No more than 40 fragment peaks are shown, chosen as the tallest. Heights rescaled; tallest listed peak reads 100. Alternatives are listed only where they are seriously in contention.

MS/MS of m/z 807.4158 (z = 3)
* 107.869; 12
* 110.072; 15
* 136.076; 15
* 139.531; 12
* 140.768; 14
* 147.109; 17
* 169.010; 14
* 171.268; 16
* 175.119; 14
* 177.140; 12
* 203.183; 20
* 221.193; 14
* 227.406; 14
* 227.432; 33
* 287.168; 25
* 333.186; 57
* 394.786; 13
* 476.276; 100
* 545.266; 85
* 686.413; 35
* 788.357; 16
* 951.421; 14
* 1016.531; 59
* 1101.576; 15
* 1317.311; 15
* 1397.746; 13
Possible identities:
1) [iTRAQ8plex]-GNPLSQDILNLYQDPDGTR, strong
Mods: an iTRAQ 8-plex tag on the N-terminus
Elemental formula: C97[13C]7H166N29[15N]O36
Share of listed intensity explained: 59%
Source protein: poly(A)-specific ribonuclease (CNOT6L, A0A452DSF3)
Residues: 134-152
Protein's organism: Capra hircus
Order taken from the database: G1-N2, P3-L4, S5-D7, I8-L11, Q13-D14, P15-D16, G17-T18
Fragment matches: 136.076 -> Imm-Y; 175.119 -> y1; 333.186 -> y3; 476.276 -> b2; 545.266 -> y5; 686.413 -> b4; 788.357 -> y7; 951.421 -> y8; 1016.531 -> b7

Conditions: Sample from Capra hircus. The digestion used trypsin. Instrument of acquisition: Q Exactive HF.